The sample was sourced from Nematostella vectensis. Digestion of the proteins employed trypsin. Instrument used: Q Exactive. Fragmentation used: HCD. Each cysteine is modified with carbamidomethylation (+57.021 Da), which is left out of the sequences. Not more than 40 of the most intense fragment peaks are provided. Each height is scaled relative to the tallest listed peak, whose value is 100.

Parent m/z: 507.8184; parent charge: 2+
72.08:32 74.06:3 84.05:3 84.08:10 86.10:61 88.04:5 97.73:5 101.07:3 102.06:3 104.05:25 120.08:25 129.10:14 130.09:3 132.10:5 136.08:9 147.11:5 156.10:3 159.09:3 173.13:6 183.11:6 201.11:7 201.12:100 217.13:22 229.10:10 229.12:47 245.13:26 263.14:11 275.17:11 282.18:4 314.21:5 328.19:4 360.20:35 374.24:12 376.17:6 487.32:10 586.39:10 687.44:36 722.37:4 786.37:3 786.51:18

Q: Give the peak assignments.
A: y1 +K 147.11; y3 +GA 275.17; y4 +V 374.24; y5 +I 487.32; y6 +V 586.39; y7 +T 687.44; y8 +V 786.51; b2 +DL 229.12; b3 +V 328.19; y1-H2O 129.10; y1-NH3 130.09; a1 88.04; a2 201.12; internal LVT 314.21; Imm-V 72.08; Imm-T 74.06; Imm-K-NH3 84.08; Imm-L/I 86.10

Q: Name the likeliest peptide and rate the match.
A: DLVTVIVGAK
Match probability: 99%

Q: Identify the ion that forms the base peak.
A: m/z 201.12 corresponds to a2, i.e. the first 2 residues (DL), charge 1+, minus CO.

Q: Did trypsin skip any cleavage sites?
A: Zero.

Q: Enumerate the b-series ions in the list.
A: b2 and b3.

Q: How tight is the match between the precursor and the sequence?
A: Theoretical m/z = 507.8133, thus error = +10.0 ppm.